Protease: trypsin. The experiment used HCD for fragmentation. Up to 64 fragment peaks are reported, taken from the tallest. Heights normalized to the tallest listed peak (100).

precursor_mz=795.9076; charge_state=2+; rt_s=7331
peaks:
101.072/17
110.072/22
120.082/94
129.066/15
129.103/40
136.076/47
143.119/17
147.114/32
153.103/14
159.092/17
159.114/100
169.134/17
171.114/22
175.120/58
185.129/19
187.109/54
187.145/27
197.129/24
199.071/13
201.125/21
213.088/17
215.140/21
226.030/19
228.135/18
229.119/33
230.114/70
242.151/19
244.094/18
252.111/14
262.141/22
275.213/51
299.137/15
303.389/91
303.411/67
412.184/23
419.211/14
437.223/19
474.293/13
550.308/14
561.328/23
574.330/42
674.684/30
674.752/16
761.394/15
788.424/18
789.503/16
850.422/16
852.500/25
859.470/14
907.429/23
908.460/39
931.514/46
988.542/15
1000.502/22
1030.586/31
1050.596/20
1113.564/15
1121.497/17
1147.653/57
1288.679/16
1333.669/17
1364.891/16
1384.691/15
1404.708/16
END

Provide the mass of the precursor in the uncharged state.
The m/z less the proton mass (1.00728), all multiplied by 2, is 1589.801 Da.

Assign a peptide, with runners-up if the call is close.
1. SVAGDMVEQISLVDK (prob. 99%)

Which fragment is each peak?
101.072: imm(Q) | 129.103: y1-H2O | 147.114: y1 | 159.114: a2 | 187.109: b2 | 228.135: internal-VAG | 244.094: internal-AGD | 262.141: y2 | 412.184: b5-H2O | 474.293: y4 | 561.328: y5 | 931.514: y8 | 1030.586: y9 | 1333.669: y12 | 1404.708: y13

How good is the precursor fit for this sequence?
Referenced to the computed m/z of 795.9058, the error is +2.2 ppm.

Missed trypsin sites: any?
Zero missed sites.

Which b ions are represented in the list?
b2.

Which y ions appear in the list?
y1, y2, y4, y5, y8, y9, y12 and y13.